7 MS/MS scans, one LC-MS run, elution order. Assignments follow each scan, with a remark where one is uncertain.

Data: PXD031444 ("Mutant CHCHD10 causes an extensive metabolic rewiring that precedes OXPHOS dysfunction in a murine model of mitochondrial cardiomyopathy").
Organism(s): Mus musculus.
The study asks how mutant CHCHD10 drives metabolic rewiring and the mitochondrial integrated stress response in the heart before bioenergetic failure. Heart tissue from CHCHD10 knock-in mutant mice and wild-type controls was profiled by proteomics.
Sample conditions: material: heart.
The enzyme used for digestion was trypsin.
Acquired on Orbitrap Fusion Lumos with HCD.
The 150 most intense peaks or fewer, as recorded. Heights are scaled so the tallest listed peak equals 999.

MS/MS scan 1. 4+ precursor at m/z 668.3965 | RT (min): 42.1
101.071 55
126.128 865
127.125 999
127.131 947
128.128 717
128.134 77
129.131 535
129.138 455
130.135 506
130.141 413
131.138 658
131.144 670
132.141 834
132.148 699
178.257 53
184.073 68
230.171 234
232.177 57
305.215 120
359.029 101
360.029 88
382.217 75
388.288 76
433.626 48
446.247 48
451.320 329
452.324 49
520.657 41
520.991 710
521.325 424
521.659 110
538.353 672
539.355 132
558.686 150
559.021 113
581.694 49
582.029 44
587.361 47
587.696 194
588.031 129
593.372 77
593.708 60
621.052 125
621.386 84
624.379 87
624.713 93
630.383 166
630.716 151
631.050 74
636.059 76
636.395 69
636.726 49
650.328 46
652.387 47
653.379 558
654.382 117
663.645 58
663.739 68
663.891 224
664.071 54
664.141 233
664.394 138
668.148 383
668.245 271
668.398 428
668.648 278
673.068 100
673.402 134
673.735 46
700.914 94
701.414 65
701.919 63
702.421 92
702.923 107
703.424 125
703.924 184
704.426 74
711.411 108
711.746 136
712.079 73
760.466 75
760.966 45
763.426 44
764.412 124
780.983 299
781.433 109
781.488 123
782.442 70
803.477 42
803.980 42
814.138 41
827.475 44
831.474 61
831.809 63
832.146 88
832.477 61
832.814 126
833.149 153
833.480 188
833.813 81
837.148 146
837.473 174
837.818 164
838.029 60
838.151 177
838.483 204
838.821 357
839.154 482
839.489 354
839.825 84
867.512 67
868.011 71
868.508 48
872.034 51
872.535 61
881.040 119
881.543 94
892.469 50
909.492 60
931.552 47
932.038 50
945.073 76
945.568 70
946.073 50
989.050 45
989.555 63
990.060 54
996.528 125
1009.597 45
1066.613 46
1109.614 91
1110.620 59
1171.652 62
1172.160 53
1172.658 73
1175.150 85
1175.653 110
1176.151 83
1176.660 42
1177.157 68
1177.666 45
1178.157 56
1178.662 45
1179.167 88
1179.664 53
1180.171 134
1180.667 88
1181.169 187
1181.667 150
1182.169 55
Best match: (tmtpro)-YRAVFSESLVK(tmtpro)QDSK(tmtpro) at M+1 0.25
Assignments:
y1+	451.320
y2+	538.353
y3+	653.379
y4+	781.433
b2+	624.379
b11++	945.073
b11+++	630.383
b12+++	673.068
b13++	1066.613
b13+++	711.411
y4-H2O+	763.426
y4-NH3+	764.412
y4-H2O++	382.217
precursor-H2O++++	663.645
precursor-NH3++++	663.891
precursor++++	668.148
immonium Q	101.071
cleaved tag	305.215
reporter	126.128
reporter	127.125
reporter	127.131
reporter	128.128
reporter	128.134
reporter	129.131
reporter	129.138
reporter	130.135
reporter	130.141
reporter	131.138
reporter	131.144
reporter	132.141
reporter	132.148
y1+ M+1	452.324
y2+ M+1	539.355
b11+++ M+1	630.716
b11+++ M+2	631.050
y3+ M+1	654.382
precursor-NH3++++ M+1	664.141
precursor-NH3++++ M+2	664.394
precursor++++ M+1	668.398
precursor++++ M+2	668.648
b12+++ M+1	673.402
b12+++ M+2	673.735
b13+++ M+1	711.746
b13+++ M+2	712.079
y4+ M+1	782.442
b11++ M+1	945.568
b11++ M+2	946.073

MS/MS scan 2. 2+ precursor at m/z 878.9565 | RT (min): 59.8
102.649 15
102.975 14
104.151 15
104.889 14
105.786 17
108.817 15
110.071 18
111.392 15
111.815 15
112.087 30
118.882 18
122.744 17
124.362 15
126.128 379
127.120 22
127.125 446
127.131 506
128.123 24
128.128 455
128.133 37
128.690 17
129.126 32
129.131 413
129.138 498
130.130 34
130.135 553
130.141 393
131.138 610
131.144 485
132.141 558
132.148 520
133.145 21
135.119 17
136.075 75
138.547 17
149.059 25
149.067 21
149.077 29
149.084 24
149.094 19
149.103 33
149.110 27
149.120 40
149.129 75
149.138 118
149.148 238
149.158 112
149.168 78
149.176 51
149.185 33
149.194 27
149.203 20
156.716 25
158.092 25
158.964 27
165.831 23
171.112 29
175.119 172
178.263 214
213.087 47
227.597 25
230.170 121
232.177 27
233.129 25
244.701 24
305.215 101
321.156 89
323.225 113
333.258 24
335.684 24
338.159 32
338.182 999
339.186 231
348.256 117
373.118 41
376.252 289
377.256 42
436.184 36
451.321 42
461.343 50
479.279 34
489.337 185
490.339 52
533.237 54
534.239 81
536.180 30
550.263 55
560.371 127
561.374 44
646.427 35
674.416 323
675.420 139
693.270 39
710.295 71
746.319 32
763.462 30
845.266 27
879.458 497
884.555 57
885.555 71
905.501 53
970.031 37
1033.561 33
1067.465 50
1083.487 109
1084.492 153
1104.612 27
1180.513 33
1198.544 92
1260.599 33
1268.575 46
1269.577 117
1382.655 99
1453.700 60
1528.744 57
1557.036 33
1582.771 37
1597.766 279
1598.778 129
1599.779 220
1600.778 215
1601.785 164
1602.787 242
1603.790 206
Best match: (tmtpro)-ALANPLYC(cam)PDYR 0.99
Modifications: a TMTpro tag on the N-terminus and carbamidomethylation on C8 | Intensity explained: 66% | Cleavages seen: 9 of 11 | Protein match: Cytochrome b-c1 complex subunit 2, mitochondrial (Uqcrc2, Q9DB77) | Organism: Mus musculus
Assignments:
y1+	175.119
y2+	338.182
y4+	550.263
y5+	710.295
y8+	1083.487
y10+	1268.575
b1+	376.252
b2+	489.337
b3+	560.371
b4+	674.416
b6+	884.555
y1-NH3+	158.092
y2-NH3+	321.156
y3-NH3+	436.184
y4-NH3+	533.237
y5-NH3+	693.270
y9-NH3+	1180.513
a1+	348.256
a2+	461.343
internal PD	213.087
internal C(cam)PD	373.118
internal PLYC(cam)	534.239
internal YC(cam)PD	536.180
internal PLYC(cam)PD	746.319
immonium R-NH3	112.087
immonium Y	136.075
cleaved tag	305.215
reporter	126.128
reporter	127.120
reporter	127.125
reporter	127.131
reporter	128.123
reporter	128.128
reporter	128.133
reporter	129.126
reporter	129.131
reporter	129.138
reporter	130.130
reporter	130.135
reporter	130.141
reporter	131.138
reporter	131.144
reporter	132.141
reporter	132.148
reporter	133.145
y2+ M+1	339.186
b1+ M+1	377.256
b2+ M+1	490.339
b3+ M+1	561.374
b4+ M+1	675.420

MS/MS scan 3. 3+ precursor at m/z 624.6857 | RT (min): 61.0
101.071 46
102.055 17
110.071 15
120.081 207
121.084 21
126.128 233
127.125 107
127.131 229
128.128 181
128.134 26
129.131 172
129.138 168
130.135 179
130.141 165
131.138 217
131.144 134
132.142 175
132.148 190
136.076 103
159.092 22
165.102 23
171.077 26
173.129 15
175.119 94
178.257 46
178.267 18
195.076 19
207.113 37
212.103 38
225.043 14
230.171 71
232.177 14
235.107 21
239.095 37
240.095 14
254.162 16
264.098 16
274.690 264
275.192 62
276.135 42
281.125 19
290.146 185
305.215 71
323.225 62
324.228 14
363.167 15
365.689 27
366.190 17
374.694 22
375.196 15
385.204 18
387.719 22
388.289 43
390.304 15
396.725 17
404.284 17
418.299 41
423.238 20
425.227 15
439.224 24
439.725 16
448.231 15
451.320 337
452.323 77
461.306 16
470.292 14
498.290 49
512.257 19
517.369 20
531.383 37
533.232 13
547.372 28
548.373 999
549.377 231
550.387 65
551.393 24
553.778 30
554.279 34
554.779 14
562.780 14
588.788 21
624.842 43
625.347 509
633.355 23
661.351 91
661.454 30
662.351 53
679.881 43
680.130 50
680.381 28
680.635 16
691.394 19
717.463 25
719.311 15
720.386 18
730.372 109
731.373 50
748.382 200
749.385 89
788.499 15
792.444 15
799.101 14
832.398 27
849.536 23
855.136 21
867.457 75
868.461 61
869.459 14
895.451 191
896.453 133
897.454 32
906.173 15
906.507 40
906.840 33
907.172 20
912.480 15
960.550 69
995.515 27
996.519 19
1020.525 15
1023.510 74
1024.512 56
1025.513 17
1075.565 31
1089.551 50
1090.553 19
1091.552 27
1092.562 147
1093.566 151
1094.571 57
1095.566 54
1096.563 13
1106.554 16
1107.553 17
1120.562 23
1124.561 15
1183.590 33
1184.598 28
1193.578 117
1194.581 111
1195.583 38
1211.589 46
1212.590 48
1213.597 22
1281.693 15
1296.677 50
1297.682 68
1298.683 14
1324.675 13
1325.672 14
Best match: RPMLYSFQTSLPK(tmtpro) 0.99
Modifications: a TMTpro tag on K13 | Intensity explained: 72% | Cleavages seen: 11 of 12 | Protein match: Carnitine O-palmitoyltransferase 1, muscle isoform (Cpt1b, Q924X2) | Organism: Mus musculus
Assignments:
y1+	451.320
y2+	548.373
y2++	274.690
y3+	661.454
y5+	849.536
b2+	254.162
b3+	385.204
b4+	498.290
b5+	661.351
b6+	748.382
b6++	374.694
b7+	895.451
b7++	448.231
b8+	1023.510
b8++	512.257
b9+	1124.561
b9++	562.780
b10+	1211.589
b11+	1324.675
b6-H2O+	730.372
b6-H2O++	365.689
b7-H2O++	439.224
b9-H2O+	1106.554
b9-H2O++	553.778
b10-H2O+	1193.578
a4+	470.292
a5+	633.355
a6+	720.386
a7+	867.457
a8+	995.515
a9+	1096.563
a10+	1183.590
a11+	1296.677
internal SF-CO	207.113
internal SF	235.107
internal FQ	276.135
internal SFQ	363.167
immonium Q	101.071
immonium F	120.081
immonium Y	136.076
cleaved tag	305.215
reporter	126.128
reporter	127.125
reporter	127.131
reporter	128.128
reporter	128.134
reporter	129.131
reporter	129.138
reporter	130.135
reporter	130.141
reporter	131.138
reporter	131.144
reporter	132.142
reporter	132.148
immonium F M+1	121.084
y2++ M+1	275.192
b6-H2O++ M+1	366.190
b6++ M+1	375.196
b7-H2O++ M+1	439.725
y1+ M+1	452.323
y2+ M+1	549.377
b9-H2O++ M+1	554.279
b9-H2O++ M+2	554.779
b5+ M+1	662.351
b6-H2O+ M+1	731.373
b6+ M+1	749.385
a7+ M+1	868.461
a7+ M+2	869.459
b7+ M+1	896.453
b7+ M+2	897.454
a8+ M+1	996.519
b8+ M+1	1024.512
b8+ M+2	1025.513
b9-H2O+ M+1	1107.553
a10+ M+1	1184.598
b10-H2O+ M+1	1194.581
b10-H2O+ M+2	1195.583
b10+ M+1	1212.590
b10+ M+2	1213.597
a11+ M+1	1297.682
a11+ M+2	1298.683
b11+ M+1	1325.672

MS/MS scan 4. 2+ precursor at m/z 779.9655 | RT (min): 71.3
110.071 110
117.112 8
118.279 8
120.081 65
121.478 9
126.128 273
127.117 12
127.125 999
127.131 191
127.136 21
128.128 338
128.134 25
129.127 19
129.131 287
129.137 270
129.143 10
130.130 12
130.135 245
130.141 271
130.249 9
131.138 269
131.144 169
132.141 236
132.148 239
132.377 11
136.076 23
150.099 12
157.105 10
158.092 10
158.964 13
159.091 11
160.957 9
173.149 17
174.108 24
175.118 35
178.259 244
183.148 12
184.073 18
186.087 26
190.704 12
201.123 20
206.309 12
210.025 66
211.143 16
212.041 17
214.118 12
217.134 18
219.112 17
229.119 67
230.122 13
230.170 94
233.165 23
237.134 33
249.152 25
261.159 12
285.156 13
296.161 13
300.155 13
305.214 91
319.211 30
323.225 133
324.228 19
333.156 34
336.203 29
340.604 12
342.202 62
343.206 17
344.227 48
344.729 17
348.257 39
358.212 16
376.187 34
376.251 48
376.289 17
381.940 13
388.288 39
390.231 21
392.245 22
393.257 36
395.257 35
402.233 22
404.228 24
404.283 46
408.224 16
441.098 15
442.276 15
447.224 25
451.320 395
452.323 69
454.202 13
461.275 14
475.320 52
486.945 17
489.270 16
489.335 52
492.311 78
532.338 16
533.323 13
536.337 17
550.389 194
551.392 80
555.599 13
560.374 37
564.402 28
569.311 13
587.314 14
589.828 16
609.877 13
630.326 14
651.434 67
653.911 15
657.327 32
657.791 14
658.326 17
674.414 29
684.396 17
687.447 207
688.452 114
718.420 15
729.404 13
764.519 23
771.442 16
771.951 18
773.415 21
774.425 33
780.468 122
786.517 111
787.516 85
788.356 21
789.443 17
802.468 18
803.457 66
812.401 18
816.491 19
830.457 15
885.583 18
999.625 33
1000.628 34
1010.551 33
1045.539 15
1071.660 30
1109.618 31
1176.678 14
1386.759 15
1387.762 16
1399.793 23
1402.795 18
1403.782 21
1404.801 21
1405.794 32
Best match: LDLFANVVHVK(tmtpro) 0.99
Modifications: a TMTpro tag on K11 | Intensity explained: 68% | Cleavages seen: 9 of 10 | Protein match: Isocitrate dehydrogenase [NAD] subunit, mitochondrial (Idh3b, Q91VA7) | Organism: Mus musculus
Assignments:
y1+	451.320
y2+	550.389
y3+	687.447
y4+	786.517
y5+	885.583
y6+	999.625
b2+	229.119
b3+	342.202
b4+	489.270
b7+	773.415
b6-NH3+	657.327
a2+	201.123
a4+	461.275
internal ANV	285.156
internal FAN	333.156
internal VVH	336.203
internal DLF	376.187
internal DLFA	447.224
immonium H	110.071
immonium F	120.081
cleaved tag	305.214
reporter	126.128
reporter	127.125
reporter	127.131
reporter	127.136
reporter	128.128
reporter	128.134
reporter	129.127
reporter	129.131
reporter	129.137
reporter	129.143
reporter	130.130
reporter	130.135
reporter	130.141
reporter	131.138
reporter	131.144
reporter	132.141
reporter	132.148
b2+ M+1	230.122
b3+ M+1	343.206
y1+ M+1	452.323
y2+ M+1	551.392
b6-NH3+ M+1	658.326
y3+ M+1	688.452
y4+ M+1	787.516
y6+ M+1	1000.628

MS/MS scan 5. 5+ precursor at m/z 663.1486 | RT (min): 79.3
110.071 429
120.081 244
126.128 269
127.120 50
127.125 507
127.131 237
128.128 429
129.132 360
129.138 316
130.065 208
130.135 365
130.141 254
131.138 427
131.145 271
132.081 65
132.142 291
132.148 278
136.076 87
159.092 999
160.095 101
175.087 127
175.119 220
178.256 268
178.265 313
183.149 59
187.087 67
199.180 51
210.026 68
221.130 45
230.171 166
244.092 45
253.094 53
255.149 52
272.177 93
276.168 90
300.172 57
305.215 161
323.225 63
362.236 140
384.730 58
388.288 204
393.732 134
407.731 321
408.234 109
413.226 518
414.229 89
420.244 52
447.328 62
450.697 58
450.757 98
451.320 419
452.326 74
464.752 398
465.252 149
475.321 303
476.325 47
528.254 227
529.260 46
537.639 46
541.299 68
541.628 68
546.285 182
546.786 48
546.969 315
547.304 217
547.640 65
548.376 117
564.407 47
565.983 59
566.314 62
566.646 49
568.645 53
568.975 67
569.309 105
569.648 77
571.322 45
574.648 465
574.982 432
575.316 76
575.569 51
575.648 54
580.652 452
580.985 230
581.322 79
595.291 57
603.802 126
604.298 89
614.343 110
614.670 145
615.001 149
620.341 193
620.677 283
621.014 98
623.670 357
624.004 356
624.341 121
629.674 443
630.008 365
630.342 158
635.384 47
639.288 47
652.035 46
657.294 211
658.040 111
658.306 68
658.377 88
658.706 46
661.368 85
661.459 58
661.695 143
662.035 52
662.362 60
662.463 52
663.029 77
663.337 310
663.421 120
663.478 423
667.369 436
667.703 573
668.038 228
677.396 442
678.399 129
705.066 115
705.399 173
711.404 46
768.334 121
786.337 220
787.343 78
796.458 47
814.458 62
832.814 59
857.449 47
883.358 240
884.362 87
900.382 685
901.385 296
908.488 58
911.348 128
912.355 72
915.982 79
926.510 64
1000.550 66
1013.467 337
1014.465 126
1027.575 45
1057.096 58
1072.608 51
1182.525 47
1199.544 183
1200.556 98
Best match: (tmtpro)-GIW(ox)HNYDK(tmtpro)TFLIWINEEDHTR 0.90
Modifications: a TMTpro tag on the N-terminus, oxidation on W3 and a TMTpro tag on K8 | Intensity explained: 66% | Cleavages seen: 20 of 20 | Protein match: Creatine kinase S-type, mitochondrial (Ckmt2, Q6P8J7) | Organism: Mus musculus
Assignments:
y1+	175.119
y2+	276.168
y3+	413.226
y4+	528.254
y5+	657.294
y6+	786.337
y7+	900.382
y7++	450.697
y8+	1013.467
y9+	1199.544
b1+	362.236
b2+	475.321
b3+	677.396
b4+	814.458
b4++	407.731
b5++	464.752
b6++	546.285
b7++	603.802
b8+++	546.969
b9+++	580.652
b10+++	629.674
b11++	1000.550
b11+++	667.369
b12++	1057.096
b12+++	705.066
y5-H2O+	639.288
y6-H2O+	768.334
y7-NH3+	883.358
y9-NH3+	1182.525
b7-NH3++	595.291
a2+	447.328
internal NE	244.092
internal DH	253.094
internal IW-CO	272.177
internal IW	300.172
internal YDK(tmtpro)	711.404
internal DK(tmtpro)TF	796.458
immonium H	110.071
immonium F	120.081
immonium Y	136.076
immonium W	159.092
cleaved tag	305.215
reporter	126.128
reporter	127.120
reporter	127.125
reporter	127.131
reporter	128.128
reporter	129.132
reporter	129.138
reporter	130.135
reporter	130.141
reporter	131.138
reporter	131.145
reporter	132.142
reporter	132.148
immonium W M+1	160.095
b4++ M+1	408.234
y3+ M+1	414.229
b5++ M+1	465.252
b2+ M+1	476.325
y4+ M+1	529.260
b6++ M+1	546.786
b8+++ M+1	547.304
b8+++ M+2	547.640
b9+++ M+1	580.985
b9+++ M+2	581.322
b7++ M+1	604.298
b10+++ M+1	630.008
b10+++ M+2	630.342
b11+++ M+1	667.703
b11+++ M+2	668.038
b3+ M+1	678.399
b12+++ M+1	705.399
y6+ M+1	787.343
y7-NH3+ M+1	884.362
y7+ M+1	901.385
y8+ M+1	1014.465
y9+ M+1	1200.556

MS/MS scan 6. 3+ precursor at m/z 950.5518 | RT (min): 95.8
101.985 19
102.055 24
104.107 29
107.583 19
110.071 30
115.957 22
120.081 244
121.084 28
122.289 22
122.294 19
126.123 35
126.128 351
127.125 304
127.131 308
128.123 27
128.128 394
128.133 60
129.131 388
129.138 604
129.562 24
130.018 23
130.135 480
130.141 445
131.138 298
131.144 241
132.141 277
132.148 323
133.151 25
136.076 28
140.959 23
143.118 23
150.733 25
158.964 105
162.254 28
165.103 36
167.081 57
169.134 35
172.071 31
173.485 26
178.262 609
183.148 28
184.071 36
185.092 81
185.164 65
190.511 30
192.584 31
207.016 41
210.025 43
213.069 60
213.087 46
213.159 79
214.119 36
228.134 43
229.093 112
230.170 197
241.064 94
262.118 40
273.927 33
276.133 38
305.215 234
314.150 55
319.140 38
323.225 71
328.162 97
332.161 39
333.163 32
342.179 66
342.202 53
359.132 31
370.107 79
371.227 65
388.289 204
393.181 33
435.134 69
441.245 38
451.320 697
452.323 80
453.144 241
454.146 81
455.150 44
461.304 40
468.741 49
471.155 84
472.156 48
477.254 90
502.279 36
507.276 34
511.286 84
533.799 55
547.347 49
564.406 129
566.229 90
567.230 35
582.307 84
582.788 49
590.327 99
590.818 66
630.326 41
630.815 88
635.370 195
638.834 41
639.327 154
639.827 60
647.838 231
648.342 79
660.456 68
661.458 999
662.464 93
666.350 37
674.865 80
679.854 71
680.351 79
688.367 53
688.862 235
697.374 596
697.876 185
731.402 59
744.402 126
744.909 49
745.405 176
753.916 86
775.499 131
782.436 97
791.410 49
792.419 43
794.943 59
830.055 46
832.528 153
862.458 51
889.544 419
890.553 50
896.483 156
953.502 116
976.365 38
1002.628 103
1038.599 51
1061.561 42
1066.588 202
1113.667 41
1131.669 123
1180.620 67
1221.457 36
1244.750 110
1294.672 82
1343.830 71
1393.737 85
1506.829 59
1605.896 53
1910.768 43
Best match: K(tmtpro)SDFNGLNNVLVIELGGNPLK(tmtpro) 0.99
Modifications: a TMTpro tag on K1 and a TMTpro tag on K21 | Intensity explained: 73% | Cleavages seen: 18 of 20 | Protein match: Decorin (Dcn, P28654) | Organism: Mus musculus
Assignments:
y1+	451.320
y2+	564.406
y3+	661.458
y4+	775.499
y5+	832.528
y6+	889.544
y7+	1002.628
y8+	1131.669
y9+	1244.750
y10+	1343.830
b3+	635.370
b4+	782.436
b5+	896.483
b6+	953.502
b6++	477.254
b7+	1066.588
b7++	533.799
b8+	1180.620
b8++	590.818
b9+	1294.672
b9++	647.838
b10+	1393.737
b10++	697.374
b11+	1506.829
b11++	753.916
b12+	1605.896
y8-H2O+	1113.667
b6-NH3++	468.741
b8-NH3++	582.307
b9-H2O++	638.834
b9-NH3++	639.327
b10-H2O++	688.367
b10-NH3++	688.862
b11-NH3++	745.405
b12-NH3++	794.943
a7+	1038.599
internal NG	172.071
internal VL-CO	185.164
internal VL	213.159
internal NV	214.119
internal LN	228.134
internal NN	229.093
internal FN	262.118
internal FNG	319.140
internal NNV	328.162
internal LNN	342.179
internal VIE	342.202
internal LNNV	441.245
immonium E	102.055
immonium F	120.081
cleaved tag	305.215
reporter	126.123
reporter	126.128
reporter	127.125
reporter	127.131
reporter	128.123
reporter	128.128
reporter	128.133
reporter	129.131
reporter	129.138
reporter	130.135
reporter	130.141
reporter	131.138
reporter	131.144
reporter	132.141
reporter	132.148
reporter	133.151
immonium F M+1	121.084
y1+ M+1	452.323
b9-NH3++ M+1	639.827
b9++ M+1	648.342
y3+ M+1	662.464
b10++ M+1	697.876
y6+ M+1	890.553

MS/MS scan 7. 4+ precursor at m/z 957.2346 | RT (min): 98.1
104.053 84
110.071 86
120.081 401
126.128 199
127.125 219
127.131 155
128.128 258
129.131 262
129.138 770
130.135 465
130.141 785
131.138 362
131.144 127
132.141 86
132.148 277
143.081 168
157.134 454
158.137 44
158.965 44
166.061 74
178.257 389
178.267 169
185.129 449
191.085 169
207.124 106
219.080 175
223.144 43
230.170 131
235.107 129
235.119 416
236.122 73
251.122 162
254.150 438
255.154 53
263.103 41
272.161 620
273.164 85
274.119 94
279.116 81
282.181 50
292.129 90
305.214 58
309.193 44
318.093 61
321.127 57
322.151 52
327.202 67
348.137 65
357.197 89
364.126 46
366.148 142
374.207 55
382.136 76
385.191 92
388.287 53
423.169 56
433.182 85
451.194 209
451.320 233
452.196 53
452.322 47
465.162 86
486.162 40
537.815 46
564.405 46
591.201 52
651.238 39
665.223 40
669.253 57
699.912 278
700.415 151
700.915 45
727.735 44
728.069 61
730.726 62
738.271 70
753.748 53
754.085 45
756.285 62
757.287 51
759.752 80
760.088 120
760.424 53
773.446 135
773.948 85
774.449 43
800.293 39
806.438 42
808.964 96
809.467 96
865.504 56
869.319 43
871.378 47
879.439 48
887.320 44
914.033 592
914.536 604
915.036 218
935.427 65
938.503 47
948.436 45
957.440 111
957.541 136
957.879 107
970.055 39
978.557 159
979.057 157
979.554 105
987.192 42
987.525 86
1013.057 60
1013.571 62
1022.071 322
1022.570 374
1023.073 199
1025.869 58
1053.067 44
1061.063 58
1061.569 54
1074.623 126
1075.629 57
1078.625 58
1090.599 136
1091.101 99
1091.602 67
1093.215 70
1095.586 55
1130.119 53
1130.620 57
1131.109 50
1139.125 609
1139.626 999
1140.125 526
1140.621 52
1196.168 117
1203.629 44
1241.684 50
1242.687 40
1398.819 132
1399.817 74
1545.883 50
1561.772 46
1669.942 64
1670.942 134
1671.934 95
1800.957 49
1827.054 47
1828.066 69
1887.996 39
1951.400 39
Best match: ALSMFSDDFGSFMLPHSEPLAFPARPGGQGNIK(tmtpro) 0.90
Modifications: a TMTpro tag on K33 | Intensity explained: 80% | Cleavages seen: 15 of 32 | Protein match: Heat shock protein beta-7 (Hspb7, P35385) | Organism: Mus musculus
Assignments:
y1+	451.320
y2+	564.405
y8+	1074.623
y8++	537.815
y11+	1398.819
y11++	699.912
y12+	1545.883
y12++	773.446
y13++	808.964
y14++	865.504
y15+	1827.054
y15++	914.033
y16++	978.557
y17++	1022.071
y18++	1090.599
y19++	1139.125
y19+++	759.752
y25+++	987.192
b2+	185.129
b3+	272.161
y17-H2O++	1013.057
y19-H2O++	1130.119
b3-H2O+	254.150
b4-H2O+	385.191
a2+	157.134
internal SM-CO	191.085
internal PH-CO	207.124
internal SM	219.080
internal FS	235.107
internal PH	235.119
internal MF-CO	251.122
internal DF	263.103
internal FGS-H2O	274.119
internal MF	279.116
internal PLA	282.181
internal FGS	292.129
internal SDD	318.093
internal PHS	322.151
internal SMF-H2O	348.137
internal SMF	366.148
internal GSFM	423.169
internal PHSE	451.194
internal FSDD	465.162
immonium M	104.053
immonium H	110.071
immonium F	120.081
cleaved tag	305.214
reporter	126.128
reporter	127.125
reporter	127.131
reporter	128.128
reporter	129.131
reporter	129.138
reporter	130.135
reporter	130.141
reporter	131.138
reporter	131.144
reporter	132.141
reporter	132.148
a2+ M+1	158.137
internal PH M+1	236.122
b3-H2O+ M+1	255.154
b3+ M+1	273.164
internal PHSE M+1	452.196
y1+ M+1	452.322
y11++ M+1	700.415
y11++ M+2	700.915
y19+++ M+1	760.088
y19+++ M+2	760.424
y12++ M+1	773.948
y12++ M+2	774.449
y13++ M+1	809.467
y15++ M+1	914.536
y15++ M+2	915.036
y16++ M+1	979.057
y16++ M+2	979.554
y25+++ M+1	987.525
y17++ M+1	1022.570
y17++ M+2	1023.073
y8+ M+1	1075.629
y18++ M+1	1091.101
y18++ M+2	1091.602
y19-H2O++ M+1	1130.620
y19++ M+1	1139.626
y19++ M+2	1140.125
y19++ M+3	1140.621
y11+ M+1	1399.817
y15+ M+1	1828.066